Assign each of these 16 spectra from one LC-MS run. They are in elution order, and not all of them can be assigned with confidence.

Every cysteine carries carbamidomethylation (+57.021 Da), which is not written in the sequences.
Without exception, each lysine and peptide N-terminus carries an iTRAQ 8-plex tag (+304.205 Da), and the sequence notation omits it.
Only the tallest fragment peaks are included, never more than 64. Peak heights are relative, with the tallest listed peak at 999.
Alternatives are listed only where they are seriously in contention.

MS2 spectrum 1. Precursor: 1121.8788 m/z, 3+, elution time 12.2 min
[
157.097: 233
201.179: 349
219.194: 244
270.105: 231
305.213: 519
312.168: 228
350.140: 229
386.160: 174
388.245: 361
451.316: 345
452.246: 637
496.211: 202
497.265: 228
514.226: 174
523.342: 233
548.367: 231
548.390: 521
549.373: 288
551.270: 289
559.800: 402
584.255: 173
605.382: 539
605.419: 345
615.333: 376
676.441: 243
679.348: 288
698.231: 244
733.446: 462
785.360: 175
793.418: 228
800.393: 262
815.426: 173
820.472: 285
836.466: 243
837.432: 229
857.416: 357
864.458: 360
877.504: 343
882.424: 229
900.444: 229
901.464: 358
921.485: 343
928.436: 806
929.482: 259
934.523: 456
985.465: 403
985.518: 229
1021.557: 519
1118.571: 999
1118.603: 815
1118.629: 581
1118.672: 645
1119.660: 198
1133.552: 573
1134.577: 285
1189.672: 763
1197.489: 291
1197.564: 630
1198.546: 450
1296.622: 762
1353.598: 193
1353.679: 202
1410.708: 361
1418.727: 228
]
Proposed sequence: M[+15.9949]YQGGAGPDVGGAGAGDDDYAPSGGSGAGPK
Probability correct: 99%
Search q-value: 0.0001
Fragment annotation: 1118.603 = y(10), 928.436 = b(6), 1296.622 = b(10), 452.246 = b(1), 1197.564 = b(9), 1133.552 = b(9)-CH4SO, 605.382 = y(3), 1021.557 = y(9), 305.213 = intact tag, 733.446 = y(5), 934.523 = y(8), 985.465 = b(7), 559.800 = y(10)++, 857.416 = b(5), 451.316 = y(1), 877.504 = y(7), 820.472 = y(6), 800.393 = b(4), 676.441 = y(4), 270.105 = int. GPD, 548.367 = y(2)

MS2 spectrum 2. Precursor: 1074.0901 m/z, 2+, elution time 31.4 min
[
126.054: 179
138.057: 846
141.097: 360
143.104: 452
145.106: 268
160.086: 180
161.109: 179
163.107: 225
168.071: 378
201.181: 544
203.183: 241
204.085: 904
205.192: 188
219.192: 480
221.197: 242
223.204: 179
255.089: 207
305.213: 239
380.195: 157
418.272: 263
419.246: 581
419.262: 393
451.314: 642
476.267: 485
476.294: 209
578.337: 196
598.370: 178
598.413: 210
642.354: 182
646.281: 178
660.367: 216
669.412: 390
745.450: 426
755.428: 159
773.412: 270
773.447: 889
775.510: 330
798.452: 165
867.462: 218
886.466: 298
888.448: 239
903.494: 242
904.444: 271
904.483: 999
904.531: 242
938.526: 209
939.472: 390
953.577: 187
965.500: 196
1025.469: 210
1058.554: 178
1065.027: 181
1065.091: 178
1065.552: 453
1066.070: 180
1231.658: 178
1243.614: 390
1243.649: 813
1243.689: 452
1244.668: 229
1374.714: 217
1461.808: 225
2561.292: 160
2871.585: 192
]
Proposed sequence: NGPSLMPGGSFEAFK
Probability correct: 99%
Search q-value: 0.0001
Fragment annotation: 904.483 = b(6), 773.447 = b(5), 1243.649 = y(9), 451.314 = y(1), 476.267 = b(2), 1065.552 = parent-NH3++, 745.450 = a(5), 419.262 = b(1), 669.412 = y(3), 886.466 = b(6)-H2O, 305.213 = intact tag, 1374.714 = y(10), 660.367 = b(4), 642.354 = b(4)-H2O, 1058.554 = b(8), 798.452 = y(4), 755.428 = b(5)-H2O

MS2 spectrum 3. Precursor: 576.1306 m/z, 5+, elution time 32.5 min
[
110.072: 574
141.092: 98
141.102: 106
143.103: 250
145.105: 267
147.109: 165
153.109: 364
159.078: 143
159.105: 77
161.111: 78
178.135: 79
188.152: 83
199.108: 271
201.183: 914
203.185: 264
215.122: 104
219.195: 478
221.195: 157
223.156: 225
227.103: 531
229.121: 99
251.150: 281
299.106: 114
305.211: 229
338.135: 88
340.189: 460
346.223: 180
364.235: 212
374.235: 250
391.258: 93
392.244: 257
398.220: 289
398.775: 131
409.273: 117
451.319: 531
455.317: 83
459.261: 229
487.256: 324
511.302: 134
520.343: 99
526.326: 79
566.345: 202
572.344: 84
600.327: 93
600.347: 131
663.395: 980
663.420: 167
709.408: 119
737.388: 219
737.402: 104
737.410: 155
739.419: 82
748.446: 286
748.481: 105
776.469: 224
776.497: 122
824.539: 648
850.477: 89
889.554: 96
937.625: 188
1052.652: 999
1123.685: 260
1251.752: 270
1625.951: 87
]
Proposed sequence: SKLDAQPELFIHIIPDK
Probability correct: 99%
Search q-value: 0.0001
Fragment annotation: 1052.652 = b(4), 663.395 = y(3), 824.539 = b(2), 110.072 = immonium H, 451.319 = y(1), 487.256 = int. PELF, 398.220 = int. FIH, 1251.752 = b(6), 1123.685 = b(5), 392.244 = b(1), 305.211 = intact tag, 776.469 = y(4), 364.235 = int. IHI, 566.345 = y(2), 937.625 = b(3), 511.302 = int. LFIH, 889.554 = y(5), 1625.951 = y(11), 739.419 = b(8)++

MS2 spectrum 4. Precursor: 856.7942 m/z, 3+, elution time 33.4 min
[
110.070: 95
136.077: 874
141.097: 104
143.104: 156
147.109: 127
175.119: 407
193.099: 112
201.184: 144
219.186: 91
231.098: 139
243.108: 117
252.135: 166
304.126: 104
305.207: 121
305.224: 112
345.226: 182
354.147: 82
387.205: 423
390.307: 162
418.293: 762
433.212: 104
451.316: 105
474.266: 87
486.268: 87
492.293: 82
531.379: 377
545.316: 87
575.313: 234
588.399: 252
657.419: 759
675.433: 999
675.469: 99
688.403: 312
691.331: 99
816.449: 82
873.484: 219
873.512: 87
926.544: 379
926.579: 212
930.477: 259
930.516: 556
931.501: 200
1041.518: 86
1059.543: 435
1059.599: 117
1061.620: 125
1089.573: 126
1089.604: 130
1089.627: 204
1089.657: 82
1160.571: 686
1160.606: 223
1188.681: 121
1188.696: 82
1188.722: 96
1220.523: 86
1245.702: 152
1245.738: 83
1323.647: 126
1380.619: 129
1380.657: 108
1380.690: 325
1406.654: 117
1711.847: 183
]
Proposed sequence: LIGSPPGYVGYTEGGQLTEAVR
Probability correct: 99%
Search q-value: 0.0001
Fragment annotation: 675.433 = b(4), 136.077 = immonium Y, 418.293 = b(1), 657.419 = b(4)-H2O, 930.516 = y(9), 1059.543 = y(10), 175.119 = y(1), 926.544 = b(7), 531.379 = b(2), 1380.690 = y(13), 688.403 = y(6), 588.399 = b(3), 575.313 = y(5), 1160.606 = y(11), 873.484 = y(8), 1089.627 = b(8), 345.226 = y(3), 252.135 = int. PPG, 390.307 = a(1), 1245.702 = b(10), 231.098 = int. TE, 1323.647 = y(12), 243.108 = int. GGQ, 474.266 = y(4), 1041.518 = y(10)-H2O, 816.449 = y(7), 1188.696 = b(9)

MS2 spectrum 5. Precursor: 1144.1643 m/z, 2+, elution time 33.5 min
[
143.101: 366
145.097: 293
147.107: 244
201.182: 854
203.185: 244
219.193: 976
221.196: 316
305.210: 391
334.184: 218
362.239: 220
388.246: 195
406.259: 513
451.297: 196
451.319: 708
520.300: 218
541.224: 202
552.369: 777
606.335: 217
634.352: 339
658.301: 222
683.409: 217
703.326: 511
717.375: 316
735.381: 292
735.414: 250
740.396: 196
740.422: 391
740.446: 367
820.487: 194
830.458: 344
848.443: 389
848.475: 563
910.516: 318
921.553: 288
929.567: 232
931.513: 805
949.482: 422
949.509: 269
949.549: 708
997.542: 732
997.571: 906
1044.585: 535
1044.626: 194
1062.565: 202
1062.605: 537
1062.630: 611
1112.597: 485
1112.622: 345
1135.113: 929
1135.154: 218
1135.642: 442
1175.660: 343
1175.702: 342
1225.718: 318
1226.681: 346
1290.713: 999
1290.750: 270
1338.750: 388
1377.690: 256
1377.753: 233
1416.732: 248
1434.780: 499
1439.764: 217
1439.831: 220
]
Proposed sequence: TNNTLTIIDSGIGMTK
Probability correct: 99%
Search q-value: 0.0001
Fragment annotation: 1290.713 = b(9), 997.571 = y(7), 931.513 = b(6)-H2O, 552.369 = y(2), 451.319 = y(1), 848.475 = b(5), 1062.605 = b(7), 1044.585 = b(7)-H2O, 406.259 = b(1), 1434.780 = b(11), 1112.597 = y(8), 1135.642 = parent-NH3++, 305.210 = intact tag, 740.422 = y(4), 1338.750 = y(10), 830.458 = b(5)-H2O, 1175.702 = b(8), 634.352 = b(3), 910.516 = y(6), 717.375 = b(4)-H2O, 735.381 = b(4), 949.509 = b(6), 1377.753 = b(10), 1439.831 = y(11), 520.300 = b(2), 1135.154 = parent-H2O++, 683.409 = y(3), 820.487 = a(5)

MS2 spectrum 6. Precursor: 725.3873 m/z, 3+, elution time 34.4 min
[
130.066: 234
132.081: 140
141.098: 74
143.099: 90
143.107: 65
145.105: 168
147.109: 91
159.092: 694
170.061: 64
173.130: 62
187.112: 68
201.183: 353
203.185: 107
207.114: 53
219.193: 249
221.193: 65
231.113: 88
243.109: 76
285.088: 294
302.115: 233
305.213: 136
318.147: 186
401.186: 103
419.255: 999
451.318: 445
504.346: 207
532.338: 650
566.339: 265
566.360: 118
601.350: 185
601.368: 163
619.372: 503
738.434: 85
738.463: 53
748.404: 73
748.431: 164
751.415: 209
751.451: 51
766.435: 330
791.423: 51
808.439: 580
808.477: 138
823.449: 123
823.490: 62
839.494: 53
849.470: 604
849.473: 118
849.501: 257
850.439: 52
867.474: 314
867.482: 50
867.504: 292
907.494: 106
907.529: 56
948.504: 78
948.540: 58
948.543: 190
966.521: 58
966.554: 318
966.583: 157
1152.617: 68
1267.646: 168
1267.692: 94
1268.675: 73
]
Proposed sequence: NISFTVWDVGGQDK
Probability correct: 99%
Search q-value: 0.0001
Fragment annotation: 419.255 = b(1), 159.092 = immonium W, 532.338 = b(2), 808.439 = y(5), 619.372 = b(3), 451.318 = y(1), 766.435 = b(4), 966.554 = b(6), 566.339 = y(2), 751.415 = y(4), 504.346 = a(2), 948.543 = b(6)-H2O, 1267.646 = b(8), 748.431 = b(4)-H2O, 601.368 = b(3)-H2O, 305.213 = intact tag, 849.473 = b(5)-H2O, 243.109 = int. GGQ, 1152.617 = b(7), 907.529 = y(6), 791.423 = y(5)-NH3, 867.482 = b(5)

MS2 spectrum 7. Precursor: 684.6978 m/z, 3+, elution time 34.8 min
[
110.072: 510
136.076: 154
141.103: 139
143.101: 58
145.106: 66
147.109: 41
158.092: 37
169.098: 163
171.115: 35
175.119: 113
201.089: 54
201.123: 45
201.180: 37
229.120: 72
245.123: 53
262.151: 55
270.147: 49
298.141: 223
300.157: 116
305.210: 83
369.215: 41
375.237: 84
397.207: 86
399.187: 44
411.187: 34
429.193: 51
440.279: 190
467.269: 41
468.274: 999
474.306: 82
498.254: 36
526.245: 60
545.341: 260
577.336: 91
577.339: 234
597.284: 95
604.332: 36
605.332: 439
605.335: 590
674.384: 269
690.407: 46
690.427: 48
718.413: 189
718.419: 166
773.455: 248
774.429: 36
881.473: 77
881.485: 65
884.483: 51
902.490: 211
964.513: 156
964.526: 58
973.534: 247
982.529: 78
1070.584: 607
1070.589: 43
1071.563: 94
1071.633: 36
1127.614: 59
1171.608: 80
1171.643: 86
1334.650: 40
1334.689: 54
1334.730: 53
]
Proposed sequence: YHLYTPAEVEAVISR
Probability correct: 99%
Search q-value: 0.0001
Fragment annotation: 468.274 = b(1), 1070.584 = y(10), 605.335 = b(2), 110.072 = immonium H, 674.384 = y(6), 545.341 = y(5), 773.455 = y(7), 973.534 = y(9), 577.339 = a(2), 298.141 = int. PAE, 902.490 = y(8), 440.279 = a(1), 718.419 = b(3), 169.098 = int. PA, 136.076 = immonium Y, 141.103 = int. PA-CO, 300.157 = int. AEV, 175.119 = y(1), 597.284 = int. PAEVEA, 1171.643 = y(11), 397.207 = int. PAEV, 375.237 = y(3), 474.306 = y(4), 982.529 = b(5), 229.120 = int. EV, 881.485 = b(4), 964.526 = b(5)-H2O, 262.151 = y(2), 201.089 = int. AE, 1334.689 = y(12), 245.123 = y(2)-NH3, 884.483 = y(8)-H2O, 270.147 = int. TPA, 690.427 = a(3), 201.123 = int. IS, 399.187 = int. TPAE, 158.092 = y(1)-NH3

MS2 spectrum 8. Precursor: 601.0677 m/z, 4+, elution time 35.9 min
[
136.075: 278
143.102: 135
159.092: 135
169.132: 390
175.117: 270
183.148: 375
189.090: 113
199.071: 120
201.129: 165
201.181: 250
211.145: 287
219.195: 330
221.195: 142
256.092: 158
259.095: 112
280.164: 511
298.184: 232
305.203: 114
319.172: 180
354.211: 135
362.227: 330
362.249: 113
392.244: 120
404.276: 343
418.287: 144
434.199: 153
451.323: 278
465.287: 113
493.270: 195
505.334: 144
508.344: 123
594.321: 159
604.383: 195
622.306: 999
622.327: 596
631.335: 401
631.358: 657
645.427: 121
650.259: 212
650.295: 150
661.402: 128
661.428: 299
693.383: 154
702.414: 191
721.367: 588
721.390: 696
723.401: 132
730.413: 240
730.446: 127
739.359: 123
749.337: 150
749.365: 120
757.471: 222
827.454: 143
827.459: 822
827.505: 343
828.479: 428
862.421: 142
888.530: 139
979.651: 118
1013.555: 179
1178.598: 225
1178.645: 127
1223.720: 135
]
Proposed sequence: GMEVIDTGAPLSVPVGGATLGR
Probability correct: 90%
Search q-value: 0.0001
Fragment annotation: 827.459 = y(9), 721.390 = b(4), 631.358 = y(7), 622.327 = b(3), 362.227 = b(1), 175.117 = y(1), 730.413 = y(8), 1178.598 = b(9), 493.270 = b(2), 1013.555 = y(11), 594.321 = a(3), 693.383 = a(4), 1223.720 = y(13), 465.287 = a(2)

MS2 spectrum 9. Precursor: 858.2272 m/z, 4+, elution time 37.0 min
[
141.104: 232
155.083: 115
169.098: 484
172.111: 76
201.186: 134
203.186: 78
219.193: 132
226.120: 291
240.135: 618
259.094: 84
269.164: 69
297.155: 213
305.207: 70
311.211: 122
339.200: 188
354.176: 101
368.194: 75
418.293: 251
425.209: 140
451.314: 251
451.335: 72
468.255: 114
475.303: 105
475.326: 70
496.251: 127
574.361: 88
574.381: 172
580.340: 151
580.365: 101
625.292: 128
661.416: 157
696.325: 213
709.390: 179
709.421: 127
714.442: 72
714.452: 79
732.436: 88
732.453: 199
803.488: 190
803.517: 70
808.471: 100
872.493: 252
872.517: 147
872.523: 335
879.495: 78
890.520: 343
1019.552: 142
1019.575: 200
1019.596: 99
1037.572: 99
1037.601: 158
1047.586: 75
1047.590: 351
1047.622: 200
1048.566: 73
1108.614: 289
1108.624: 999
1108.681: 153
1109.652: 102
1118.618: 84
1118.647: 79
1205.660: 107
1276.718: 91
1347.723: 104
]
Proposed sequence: LGVSAASFAPAAVVAAPGAAGAAEAPAAVEEK
Probability correct: 99%
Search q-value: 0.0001
Fragment annotation: 1108.624 = b(9), 1047.590 = y(7), 890.520 = b(7), 451.314 = y(1), 418.293 = b(1), 297.155 = int. AAPG, 1019.575 = b(8)-H2O, 732.453 = b(5), 803.488 = b(6), 339.200 = int. PAAV, 709.390 = y(3), 574.381 = b(3), 1037.601 = b(8), 661.416 = b(4), 872.517 = b(7)-H2O, 425.209 = int. PGAAGA, 1205.660 = b(10), 1347.723 = b(12), 354.176 = int. PGAAG, 580.365 = y(2), 808.471 = y(4), 1276.718 = b(11), 1118.647 = y(8), 879.495 = y(5), 714.442 = b(5)-H2O, 475.326 = b(2)

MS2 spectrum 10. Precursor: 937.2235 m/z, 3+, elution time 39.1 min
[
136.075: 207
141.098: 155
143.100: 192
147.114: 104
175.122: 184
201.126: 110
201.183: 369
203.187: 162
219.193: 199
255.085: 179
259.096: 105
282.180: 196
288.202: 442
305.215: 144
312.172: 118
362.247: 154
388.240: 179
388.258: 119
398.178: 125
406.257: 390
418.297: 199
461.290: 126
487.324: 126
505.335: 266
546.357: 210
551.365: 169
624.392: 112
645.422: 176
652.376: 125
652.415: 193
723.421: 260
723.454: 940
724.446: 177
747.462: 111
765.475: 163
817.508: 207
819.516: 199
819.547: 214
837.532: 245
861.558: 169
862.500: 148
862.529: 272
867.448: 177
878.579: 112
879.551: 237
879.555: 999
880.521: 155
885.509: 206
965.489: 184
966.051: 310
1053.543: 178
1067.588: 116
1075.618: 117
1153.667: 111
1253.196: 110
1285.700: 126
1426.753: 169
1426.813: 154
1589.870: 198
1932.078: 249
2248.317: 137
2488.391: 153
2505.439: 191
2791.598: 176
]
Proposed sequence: TVFIIGATNRPDIIDPALLRPGR
Probability correct: 90%
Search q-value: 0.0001
Fragment annotation: 406.257 = b(1), 966.051 = b(15)++, 862.529 = y(8)-NH3, 505.335 = b(2), 1932.078 = y(18), 879.551 = y(8), 1589.870 = b(12), 282.180 = int. PAL, 175.122 = y(1), 551.365 = int. PALLR, 765.475 = b(4), 305.215 = intact tag, 487.324 = b(2)-H2O, 312.172 = y(3)-NH3, 878.579 = b(5), 624.392 = a(3), 747.462 = b(4)-H2O

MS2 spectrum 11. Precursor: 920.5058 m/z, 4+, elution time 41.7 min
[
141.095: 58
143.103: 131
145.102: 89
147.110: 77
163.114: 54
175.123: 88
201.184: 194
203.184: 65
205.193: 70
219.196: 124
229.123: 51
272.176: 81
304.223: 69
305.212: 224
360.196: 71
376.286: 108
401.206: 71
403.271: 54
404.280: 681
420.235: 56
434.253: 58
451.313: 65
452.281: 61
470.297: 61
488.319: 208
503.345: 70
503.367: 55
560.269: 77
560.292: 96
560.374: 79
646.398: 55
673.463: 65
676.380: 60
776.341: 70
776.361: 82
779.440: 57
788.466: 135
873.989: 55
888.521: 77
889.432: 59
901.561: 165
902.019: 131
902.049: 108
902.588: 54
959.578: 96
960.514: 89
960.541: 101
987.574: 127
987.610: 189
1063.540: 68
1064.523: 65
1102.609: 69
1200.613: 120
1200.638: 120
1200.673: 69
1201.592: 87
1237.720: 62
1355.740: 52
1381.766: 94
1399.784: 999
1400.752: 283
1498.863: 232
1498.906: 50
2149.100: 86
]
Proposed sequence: VVGIDLGTTNSAVAAMEGGKPTIITNAEGQR
Probability correct: 60%
Also possible: anything else (confidence 40%)
Fragment annotation: 404.280 = b(1), 305.212 = intact tag, 901.561 = b(6), 788.466 = b(5), 376.286 = a(1), 560.374 = b(3), 560.269 = y(5), 360.196 = y(3), 503.345 = b(2), 673.463 = b(4)

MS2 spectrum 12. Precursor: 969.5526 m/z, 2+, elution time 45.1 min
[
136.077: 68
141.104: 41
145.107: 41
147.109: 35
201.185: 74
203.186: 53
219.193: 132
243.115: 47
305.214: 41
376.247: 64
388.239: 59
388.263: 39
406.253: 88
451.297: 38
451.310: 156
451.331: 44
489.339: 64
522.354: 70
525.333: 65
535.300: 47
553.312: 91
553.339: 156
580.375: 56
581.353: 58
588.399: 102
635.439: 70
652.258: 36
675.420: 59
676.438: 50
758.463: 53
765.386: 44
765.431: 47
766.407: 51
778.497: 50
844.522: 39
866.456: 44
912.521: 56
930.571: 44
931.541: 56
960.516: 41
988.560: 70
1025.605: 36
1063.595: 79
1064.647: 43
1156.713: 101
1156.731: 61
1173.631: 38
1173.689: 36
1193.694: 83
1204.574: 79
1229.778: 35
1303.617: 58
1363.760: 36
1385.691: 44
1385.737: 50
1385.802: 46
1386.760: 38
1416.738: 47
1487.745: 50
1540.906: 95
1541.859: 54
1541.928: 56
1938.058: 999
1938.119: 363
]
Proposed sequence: TFPDYFEVLAK
Probability correct: 99%
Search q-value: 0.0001
Fragment annotation: 553.339 = b(2), 451.310 = y(1), 406.253 = b(1), 1204.574 = b(7), 635.439 = y(3), 522.354 = y(2), 136.077 = immonium Y, 525.333 = a(2), 1385.737 = y(9), 1487.745 = b(10), 1416.738 = b(9), 305.214 = intact tag, 960.516 = parent-H2O++, 1173.689 = y(7)

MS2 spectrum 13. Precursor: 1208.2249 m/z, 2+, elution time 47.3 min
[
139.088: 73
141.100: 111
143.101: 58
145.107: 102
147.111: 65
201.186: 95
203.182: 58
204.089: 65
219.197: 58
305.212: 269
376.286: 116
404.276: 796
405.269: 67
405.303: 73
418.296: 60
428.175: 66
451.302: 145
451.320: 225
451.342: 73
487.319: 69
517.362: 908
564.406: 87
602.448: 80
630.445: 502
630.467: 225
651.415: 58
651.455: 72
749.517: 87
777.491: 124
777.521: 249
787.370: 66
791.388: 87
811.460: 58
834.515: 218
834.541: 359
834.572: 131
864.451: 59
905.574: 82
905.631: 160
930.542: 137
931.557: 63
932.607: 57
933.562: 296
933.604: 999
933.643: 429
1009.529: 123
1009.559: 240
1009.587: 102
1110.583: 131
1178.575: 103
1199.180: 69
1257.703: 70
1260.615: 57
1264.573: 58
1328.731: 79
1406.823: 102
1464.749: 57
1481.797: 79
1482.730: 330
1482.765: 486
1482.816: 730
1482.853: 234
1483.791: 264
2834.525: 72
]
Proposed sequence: VIIFGVPGAFTPTCSLK
Probability correct: 99%
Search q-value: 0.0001
Fragment annotation: 933.604 = b(6), 517.362 = b(2), 404.276 = b(1), 1482.816 = y(11), 630.445 = b(3), 834.541 = b(5), 305.212 = intact tag, 777.521 = b(4), 1009.559 = y(6), 451.320 = y(1), 376.286 = a(1), 1406.823 = b(11), 749.517 = a(4), 564.406 = y(2), 602.448 = a(3), 1328.731 = y(9), 1257.703 = y(8), 1199.180 = parent-H2O++, 811.460 = y(4)

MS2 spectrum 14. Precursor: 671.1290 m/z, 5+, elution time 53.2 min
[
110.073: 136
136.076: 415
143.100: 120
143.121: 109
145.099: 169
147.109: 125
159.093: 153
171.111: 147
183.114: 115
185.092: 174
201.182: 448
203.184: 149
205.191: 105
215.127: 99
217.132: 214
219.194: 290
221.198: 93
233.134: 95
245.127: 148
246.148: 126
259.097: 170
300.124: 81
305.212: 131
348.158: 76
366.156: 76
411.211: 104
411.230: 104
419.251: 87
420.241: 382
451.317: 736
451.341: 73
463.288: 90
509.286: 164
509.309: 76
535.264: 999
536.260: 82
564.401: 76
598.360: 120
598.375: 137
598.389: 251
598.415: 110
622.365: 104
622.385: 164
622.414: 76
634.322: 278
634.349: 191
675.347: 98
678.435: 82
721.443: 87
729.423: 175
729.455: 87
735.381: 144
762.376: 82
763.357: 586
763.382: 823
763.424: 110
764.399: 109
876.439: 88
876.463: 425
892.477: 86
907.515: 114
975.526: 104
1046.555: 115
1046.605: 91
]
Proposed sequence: DDVELVAVNDPFITTDYM[+15.9949]TYMFK
Probability correct: 98%
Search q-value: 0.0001
Fragment annotation: 535.264 = b(2), 763.382 = b(4), 451.317 = y(1), 876.463 = b(5), 136.076 = immonium Y, 420.241 = b(1), 634.322 = b(3), 598.389 = y(2), 217.132 = int. PF-CO, 729.423 = y(3), 245.127 = int. PF, 171.111 = int. VA, 735.381 = a(4), 305.212 = intact tag, 1046.555 = b(7), 975.526 = b(6), 892.477 = y(4)

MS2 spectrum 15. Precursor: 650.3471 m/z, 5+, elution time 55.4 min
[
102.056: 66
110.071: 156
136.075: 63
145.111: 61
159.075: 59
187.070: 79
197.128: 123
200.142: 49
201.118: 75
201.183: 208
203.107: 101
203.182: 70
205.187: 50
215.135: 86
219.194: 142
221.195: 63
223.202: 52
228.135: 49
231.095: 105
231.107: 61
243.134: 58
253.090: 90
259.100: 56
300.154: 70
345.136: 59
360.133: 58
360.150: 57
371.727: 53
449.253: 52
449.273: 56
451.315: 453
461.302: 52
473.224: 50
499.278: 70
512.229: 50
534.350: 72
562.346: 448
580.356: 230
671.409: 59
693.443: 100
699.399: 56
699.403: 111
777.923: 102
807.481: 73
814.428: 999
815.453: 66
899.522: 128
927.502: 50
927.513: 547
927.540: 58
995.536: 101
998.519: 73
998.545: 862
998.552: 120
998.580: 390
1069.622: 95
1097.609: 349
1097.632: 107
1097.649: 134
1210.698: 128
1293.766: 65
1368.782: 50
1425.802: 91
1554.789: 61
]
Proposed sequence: SGLHDLAVLTGGELITEELGMNLEK
Probability correct: 99%
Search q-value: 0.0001
Fragment annotation: 814.428 = b(5), 927.513 = b(6), 451.315 = y(1), 562.346 = b(3), 580.356 = y(2), 110.071 = immonium H, 1210.698 = b(9), 899.522 = a(6), 998.552 = b(7), 699.403 = b(4), 1097.632 = b(8), 231.095 = int. TE, 777.923 = b(13)++, 995.536 = y(6), 693.443 = y(3), 1069.622 = a(8), 1425.802 = b(12), 253.090 = int. HD, 187.070 = int. GE, 807.481 = y(4), 534.350 = a(3), 300.154 = int. DLA, 102.056 = immonium E, 159.075 = int. TG, 345.136 = int. TGGE, 671.409 = a(4), 243.134 = int. EL, 1368.782 = b(11), 473.224 = int. ITEE

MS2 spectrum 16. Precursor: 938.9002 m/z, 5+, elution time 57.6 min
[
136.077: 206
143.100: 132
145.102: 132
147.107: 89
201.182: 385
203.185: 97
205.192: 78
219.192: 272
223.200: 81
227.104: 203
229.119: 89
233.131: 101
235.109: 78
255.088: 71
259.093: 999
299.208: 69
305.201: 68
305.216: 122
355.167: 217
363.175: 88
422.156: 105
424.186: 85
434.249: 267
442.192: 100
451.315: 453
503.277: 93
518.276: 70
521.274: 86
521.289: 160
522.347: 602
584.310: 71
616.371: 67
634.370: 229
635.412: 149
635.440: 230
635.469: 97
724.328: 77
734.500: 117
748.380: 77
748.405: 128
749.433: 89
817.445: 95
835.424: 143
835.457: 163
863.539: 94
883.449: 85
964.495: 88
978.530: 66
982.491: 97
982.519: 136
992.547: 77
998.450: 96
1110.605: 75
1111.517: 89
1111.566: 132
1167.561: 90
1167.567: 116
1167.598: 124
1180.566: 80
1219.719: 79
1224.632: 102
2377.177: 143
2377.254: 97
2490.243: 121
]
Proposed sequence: ESINSFQGVLDGKYDDLPEQSFYMVGGIEEVIAK
Probability correct: 90%
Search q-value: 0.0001
Fragment annotation: 522.347 = y(2), 451.315 = y(1), 434.249 = b(1), 635.440 = y(3), 634.370 = b(3), 136.077 = immonium Y, 835.457 = b(5), 521.289 = b(2), 2377.177 = b(16), 982.519 = b(6), 748.405 = b(4), 1167.598 = b(8), 734.500 = y(4), 442.192 = int. PEQS, 817.445 = b(5)-H2O, 863.539 = y(5), 503.277 = b(2)-H2O, 964.495 = b(6)-H2O, 1219.719 = y(9), 992.547 = b(13)++, 616.371 = b(3)-H2O

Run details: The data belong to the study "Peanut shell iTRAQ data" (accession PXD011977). The analysed material came from Arachis hypogaea. Sample details: run type: fraction series; material: shell; extract: high-pH reversed-phase peptide fraction; itraq channels: mixed treatment conditions. The peptides come from proteins digested with trypsin. The instrument in this experiment was TripleTOF 5600.